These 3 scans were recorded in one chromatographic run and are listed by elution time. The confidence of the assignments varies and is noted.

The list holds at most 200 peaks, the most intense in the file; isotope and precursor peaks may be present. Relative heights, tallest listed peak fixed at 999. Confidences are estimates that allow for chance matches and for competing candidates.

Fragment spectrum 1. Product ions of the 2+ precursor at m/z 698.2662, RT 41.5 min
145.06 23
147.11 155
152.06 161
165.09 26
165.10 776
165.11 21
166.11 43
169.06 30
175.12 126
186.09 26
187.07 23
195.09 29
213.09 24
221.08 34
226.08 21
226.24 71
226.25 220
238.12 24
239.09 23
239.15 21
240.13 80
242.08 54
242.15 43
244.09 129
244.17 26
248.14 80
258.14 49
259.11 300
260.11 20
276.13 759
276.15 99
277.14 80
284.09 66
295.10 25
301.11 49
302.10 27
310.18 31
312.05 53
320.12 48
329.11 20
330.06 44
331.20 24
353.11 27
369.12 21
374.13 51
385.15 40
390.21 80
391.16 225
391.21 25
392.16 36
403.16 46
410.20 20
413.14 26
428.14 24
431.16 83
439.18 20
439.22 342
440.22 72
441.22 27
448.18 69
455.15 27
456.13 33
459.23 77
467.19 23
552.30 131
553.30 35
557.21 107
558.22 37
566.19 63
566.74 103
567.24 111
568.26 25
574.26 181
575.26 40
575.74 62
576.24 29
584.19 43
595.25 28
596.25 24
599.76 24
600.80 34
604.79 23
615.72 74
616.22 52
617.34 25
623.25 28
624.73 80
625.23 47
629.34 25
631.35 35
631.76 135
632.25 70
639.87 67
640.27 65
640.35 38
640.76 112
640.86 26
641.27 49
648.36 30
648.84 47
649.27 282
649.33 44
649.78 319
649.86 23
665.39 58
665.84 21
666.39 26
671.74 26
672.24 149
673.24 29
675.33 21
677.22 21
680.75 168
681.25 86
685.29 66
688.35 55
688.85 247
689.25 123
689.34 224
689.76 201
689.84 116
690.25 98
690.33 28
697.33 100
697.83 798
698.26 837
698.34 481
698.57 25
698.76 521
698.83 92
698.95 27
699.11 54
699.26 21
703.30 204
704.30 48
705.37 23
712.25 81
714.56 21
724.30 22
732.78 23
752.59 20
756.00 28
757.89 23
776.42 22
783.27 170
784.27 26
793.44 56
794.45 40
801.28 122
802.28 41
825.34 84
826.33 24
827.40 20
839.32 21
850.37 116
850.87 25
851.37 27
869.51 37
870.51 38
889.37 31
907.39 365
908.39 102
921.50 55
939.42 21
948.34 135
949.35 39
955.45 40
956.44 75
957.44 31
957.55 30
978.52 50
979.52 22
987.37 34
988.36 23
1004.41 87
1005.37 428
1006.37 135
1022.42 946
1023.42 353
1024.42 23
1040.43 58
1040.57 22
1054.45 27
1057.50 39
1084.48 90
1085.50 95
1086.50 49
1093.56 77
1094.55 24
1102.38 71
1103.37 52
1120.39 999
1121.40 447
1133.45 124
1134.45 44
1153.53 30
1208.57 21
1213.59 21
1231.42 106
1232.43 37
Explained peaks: 175.12 (y1), 390.21 (y3), 557.21 (y4), 672.24 (y5), 801.28 (y6), 948.34 (y7), 1005.37 (y8), 1120.39 (y9), 624.73 (y10 2+), 276.13 (b2), 391.16 (b3), 448.18 (b4), 595.25 (b5), 724.30 (b6), 839.32 (b7), 459.23 (y4-H3PO4), 574.26 (y5-H3PO4), 703.30 (y6-H3PO4), 783.27 (y6-H2O), 850.37 (y7-H3PO4), 907.39 (y8-H3PO4), 987.37 (y8-H2O), 1022.42 (y9-H3PO4), 1102.38 (y9-H2O), 1231.42 (y10-NH3), 575.74 (y10-H3PO4 2+), 615.72 (y10-H2O 2+), 259.11 (b2-NH3), 374.13 (b3-NH3), 431.16 (b4-NH3), 248.14 (a2), 649.27 (prec-H3PO4 2+), 689.25 (prec-H2O 2+), 689.76 (prec-NH3 2+), 698.26 (prec 2+), 244.09 (int(QD)), 301.11 (int(QDG)), 320.12 (int(DGF)), 260.11 (b2-NH3 M+1), 277.14 (b2 M+1), 391.21 (y3 M+1), 392.16 (b3 M+1), 575.26 (y5-H3PO4 M+1), 576.24 (y10-H3PO4 2+ M+1), 616.22 (y10-H2O 2+ M+1), 625.23 (y10 2+ M+1), 649.78 (prec-H3PO4 2+ M+1), 673.24 (y5 M+1), 690.25 (prec-NH3 2+ M+1), 698.76 (prec 2+ M+1), 704.30 (y6-H3PO4 M+1), 784.27 (y6-H2O M+1), 802.28 (y6 M+1), 851.37 (y7-H3PO4 M+1), 908.39 (y8-H3PO4 M+1), 949.35 (y7 M+1), 988.36 (y8-H2O M+1), 1006.37 (y8 M+1), 1023.42 (y9-H3PO4 M+1), 1024.42 (y9-H3PO4 M+2), 1121.40 (y9 M+1), 1232.43 (y10-NH3 M+1)
Candidate: FQDGFEDS[Phospho]NTR (0.95)
Neutral mass: 1394.518 Da

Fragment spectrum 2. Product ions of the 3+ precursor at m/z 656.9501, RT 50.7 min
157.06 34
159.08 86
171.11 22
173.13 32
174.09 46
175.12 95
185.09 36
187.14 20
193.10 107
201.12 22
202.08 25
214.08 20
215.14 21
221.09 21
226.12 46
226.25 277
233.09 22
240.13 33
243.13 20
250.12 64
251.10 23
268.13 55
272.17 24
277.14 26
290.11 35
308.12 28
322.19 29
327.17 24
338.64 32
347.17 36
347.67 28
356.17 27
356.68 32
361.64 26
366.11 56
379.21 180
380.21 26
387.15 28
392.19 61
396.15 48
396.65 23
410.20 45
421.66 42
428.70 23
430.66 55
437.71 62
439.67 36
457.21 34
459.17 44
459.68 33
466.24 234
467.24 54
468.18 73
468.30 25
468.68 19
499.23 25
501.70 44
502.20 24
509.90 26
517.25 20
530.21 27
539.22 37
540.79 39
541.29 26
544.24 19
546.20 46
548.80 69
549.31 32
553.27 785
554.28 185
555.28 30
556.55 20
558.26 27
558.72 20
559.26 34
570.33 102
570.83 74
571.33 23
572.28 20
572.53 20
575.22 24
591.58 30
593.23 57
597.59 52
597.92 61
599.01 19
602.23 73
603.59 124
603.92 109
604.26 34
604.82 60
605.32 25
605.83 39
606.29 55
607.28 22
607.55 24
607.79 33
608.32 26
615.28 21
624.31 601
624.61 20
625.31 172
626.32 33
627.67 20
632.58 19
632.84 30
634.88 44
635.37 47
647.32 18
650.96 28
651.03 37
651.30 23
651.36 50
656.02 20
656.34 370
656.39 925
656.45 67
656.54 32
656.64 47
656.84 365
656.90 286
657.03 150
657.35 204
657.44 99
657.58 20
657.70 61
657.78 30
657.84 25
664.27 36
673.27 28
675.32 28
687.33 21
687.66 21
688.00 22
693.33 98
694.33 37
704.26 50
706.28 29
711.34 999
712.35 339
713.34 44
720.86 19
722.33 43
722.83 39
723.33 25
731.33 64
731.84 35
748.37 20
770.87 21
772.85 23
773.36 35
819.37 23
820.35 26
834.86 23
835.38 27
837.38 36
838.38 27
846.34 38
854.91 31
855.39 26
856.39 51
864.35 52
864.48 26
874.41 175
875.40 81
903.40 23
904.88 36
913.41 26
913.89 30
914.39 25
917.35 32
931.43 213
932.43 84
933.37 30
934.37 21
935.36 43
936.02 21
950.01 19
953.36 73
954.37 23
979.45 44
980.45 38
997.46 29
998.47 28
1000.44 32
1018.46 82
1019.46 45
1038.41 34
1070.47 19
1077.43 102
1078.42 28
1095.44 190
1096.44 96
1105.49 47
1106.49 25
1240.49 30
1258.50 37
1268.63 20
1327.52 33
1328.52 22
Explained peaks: 175.12 (y1), 322.19 (y2), 379.21 (y3), 466.24 (y4), 553.27 (y5), 277.14 (y5 2+), 624.31 (y6), 711.34 (y7), 356.17 (y7 2+), 874.41 (y8), 437.71 (y8 2+), 931.43 (y9), 1018.46 (y10), 1105.49 (y11), 731.33 (y15 2+), 913.89 (y18 2+), 240.13 (b3), 327.17 (b4), 706.28 (b7), 864.35 (b9), 1038.41 (b11), 1095.44 (b12), 1258.50 (b13), 607.28 (y6-NH3), 693.33 (y7-H2O), 347.17 (y7-H2O 2+), 856.39 (y8-H2O), 428.70 (y8-H2O 2+), 913.41 (y9-H2O), 457.21 (y9-H2O 2+), 1000.44 (y10-H2O), 544.24 (y11-H2O 2+), 722.33 (y15-H2O 2+), 772.85 (y16-H3PO4 2+), 904.88 (y18-H2O 2+), 410.20 (b5-H3PO4), 846.34 (b9-H2O), 933.37 (b10-H2O), 997.46 (b12-H3PO4), 1077.43 (b12-H2O), 1240.49 (b13-H2O), 1327.52 (b14-H2O), 159.08 (int(TG)), 185.09 (int(PS)), 193.10 (int(GY-CO)), 221.09 (int(GY)), 233.09 (int(YS-H2O)), 251.10 (int(YS)), 290.11 (int(SGY-H2O)), 308.12 (int(SGY)), 366.11 (int(PST[Phospho])), 347.67 (y7-H2O 2+ M+1), 380.21 (y3 M+1), 467.24 (y4 M+1), 554.28 (y5 M+1), 555.28 (y5 M+2), 625.31 (y6 M+1), 626.32 (y6 M+2), 694.33 (y7-H2O M+1), 712.35 (y7 M+1), 713.34 (y7 M+2), 722.83 (y15-H2O 2+ M+1), 723.33 (y15-H2O 2+ M+2), 731.84 (y15 2+ M+1), 773.36 (y16-H3PO4 2+ M+1), 875.40 (y8 M+1), 914.39 (y18 2+ M+1), 932.43 (y9 M+1), 934.37 (b10-H2O M+1), 998.47 (b12-H3PO4 M+1), 1019.46 (y10 M+1), 1078.42 (b12-H2O M+1), 1096.44 (b12 M+1), 1106.49 (y11 M+1), 1328.52 (b14-H2O M+1)
Candidate: AAPST[Phospho]PTGTSSGYSASSGFR (0.55) / AAPS[Phospho]TPTGTSSGYSASSGFR (0.35) / AAPSTPT[Phospho]GTSSGYSASSGFR (0.05)
Too few site-determining ions to place the modification firmly.
Neutral mass: 1967.828 Da

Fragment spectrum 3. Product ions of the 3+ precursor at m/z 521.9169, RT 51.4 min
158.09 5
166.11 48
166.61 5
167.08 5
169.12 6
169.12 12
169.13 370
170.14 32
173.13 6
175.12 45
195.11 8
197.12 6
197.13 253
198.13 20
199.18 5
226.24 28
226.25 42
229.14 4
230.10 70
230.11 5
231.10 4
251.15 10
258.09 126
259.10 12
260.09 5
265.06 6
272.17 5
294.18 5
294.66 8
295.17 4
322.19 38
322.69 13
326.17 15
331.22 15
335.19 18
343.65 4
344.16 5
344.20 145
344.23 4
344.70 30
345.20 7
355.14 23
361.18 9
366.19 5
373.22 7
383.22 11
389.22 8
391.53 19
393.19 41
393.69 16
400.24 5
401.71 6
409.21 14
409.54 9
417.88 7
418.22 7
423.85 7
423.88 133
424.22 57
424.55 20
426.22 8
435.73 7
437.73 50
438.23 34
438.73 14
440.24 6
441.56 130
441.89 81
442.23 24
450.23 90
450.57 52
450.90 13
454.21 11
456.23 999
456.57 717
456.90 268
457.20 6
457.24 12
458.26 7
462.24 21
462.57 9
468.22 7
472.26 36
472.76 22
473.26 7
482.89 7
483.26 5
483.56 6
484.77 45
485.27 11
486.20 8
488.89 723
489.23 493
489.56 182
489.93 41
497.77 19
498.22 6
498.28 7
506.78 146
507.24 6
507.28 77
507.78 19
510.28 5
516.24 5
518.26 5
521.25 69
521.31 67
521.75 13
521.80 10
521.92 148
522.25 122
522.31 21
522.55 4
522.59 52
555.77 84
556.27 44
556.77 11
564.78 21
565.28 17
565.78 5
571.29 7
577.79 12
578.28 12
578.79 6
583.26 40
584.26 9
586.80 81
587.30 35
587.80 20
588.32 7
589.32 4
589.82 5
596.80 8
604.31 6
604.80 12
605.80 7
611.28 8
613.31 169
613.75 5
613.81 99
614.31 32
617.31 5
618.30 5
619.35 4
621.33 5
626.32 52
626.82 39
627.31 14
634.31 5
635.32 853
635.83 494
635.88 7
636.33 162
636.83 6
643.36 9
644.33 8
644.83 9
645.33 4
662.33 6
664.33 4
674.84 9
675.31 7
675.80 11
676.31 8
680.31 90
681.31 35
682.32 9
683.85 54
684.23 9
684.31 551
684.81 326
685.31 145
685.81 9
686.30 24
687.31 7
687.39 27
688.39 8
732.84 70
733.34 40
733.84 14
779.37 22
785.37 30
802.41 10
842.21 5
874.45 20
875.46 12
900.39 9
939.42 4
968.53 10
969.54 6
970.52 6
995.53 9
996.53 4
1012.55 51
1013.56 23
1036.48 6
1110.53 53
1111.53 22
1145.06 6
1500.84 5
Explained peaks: 175.12 (y1), 331.22 (y2), 166.11 (y2 2+), 686.30 (y5), 343.65 (y5 2+), 785.37 (y6), 393.19 (y6 2+), 900.39 (y7), 1110.53 (y9), 555.77 (y9 2+), 684.31 (y11 2+), 732.84 (y12 2+), 488.89 (y12 3+), 197.13 (b2), 294.18 (b3), 454.21 (b4), 779.37 (b7), 158.09 (y1-NH3), 400.24 (y3-H2O), 251.15 (y4-H2O 2+), 588.32 (y5-H3PO4), 294.66 (y5-H3PO4 2+), 687.39 (y6-H3PO4), 344.20 (y6-H3PO4 2+), 802.41 (y7-H3PO4), 401.71 (y7-H3PO4 2+), 458.26 (y8-H3PO4 2+), 1012.55 (y9-H3PO4), 506.78 (y9-H3PO4 2+), 586.80 (y10-H3PO4 2+), 635.32 (y11-H3PO4 2+), 675.31 (y11-H2O 2+), 675.80 (y11-NH3 2+), 683.85 (y12-H3PO4 2+), 169.13 (a2), 426.22 (a4), 516.24 (prec-NH3 3+), 521.92 (prec 3+), 195.11 (int(PP)), 230.10 (int(PC[Carbamidomethyl]-CO)), 258.09 (int(PC[Carbamidomethyl])), 326.17 (int(PLD)), 355.14 (int(PPC[Carbamidomethyl])), 486.20 (int(C[Carbamidomethyl]PLD)), 565.28 (int(PPC[Carbamidomethyl]PL)), 583.26 (int(PC[Carbamidomethyl]PLD)), 680.31 (int(PPC[Carbamidomethyl]PLD)), 166.61 (y2 2+ M+1), 170.14 (a2 M+1), 198.13 (b2 M+1), 231.10 (int(PC[Carbamidomethyl]-CO) M+1), 259.10 (int(PC[Carbamidomethyl]) M+1), 295.17 (y5-H3PO4 2+ M+1), 344.70 (y6-H3PO4 2+ M+1), 345.20 (y6-H3PO4 2+ M+2), 393.69 (y6 2+ M+1), 489.23 (y12 3+ M+1), 489.56 (y12 3+ M+2), 507.28 (y9-H3PO4 2+ M+1), 507.78 (y9-H3PO4 2+ M+2), 522.25 (prec 3+ M+1), 522.59 (prec 3+ M+2), 556.27 (y9 2+ M+1), 556.77 (y9 2+ M+2), 584.26 (int(PC[Carbamidomethyl]PLD) M+1), 587.30 (y10-H3PO4 2+ M+1), 587.80 (y10-H3PO4 2+ M+2), 589.32 (y5-H3PO4 M+1), 635.83 (y11-H3PO4 2+ M+1), 636.33 (y11-H3PO4 2+ M+2), 636.83 (y11-H3PO4 2+ M+3), 681.31 (int(PPC[Carbamidomethyl]PLD) M+1), 682.32 (int(PPC[Carbamidomethyl]PLD) M+2), 684.81 (y11 2+ M+1), 685.31 (y11 2+ M+2), 685.81 (y11 2+ M+3), 688.39 (y6-H3PO4 M+1), 733.34 (y12 2+ M+1), 733.84 (y12 2+ M+2), 1013.56 (y9-H3PO4 M+1), 1111.53 (y9 M+1)
Candidate: VPPC[Carbamidomethyl]PLDVS[Phospho]TSRR (0.50) / VPPC[Carbamidomethyl]PLDVSTS[Phospho]RR (0.35) / VPPC[Carbamidomethyl]PLDVST[Phospho]SRR (0.15)
Too few site-determining ions to place the modification firmly.
Neutral mass: 1562.729 Da

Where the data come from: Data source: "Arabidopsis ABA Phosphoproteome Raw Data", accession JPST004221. The analysed material came from Arabidopsis thaliana. Recorded for this sample: strain: Col-0; genotype: wild type; material: shoot; treatment: abscisic acid (ABA); dose: 50 µM; time: 90 min; extract: phosphopeptide enrichment (HAMMOC). Protein cleavage by trypsin. Instrument: Q Exactive, HCD.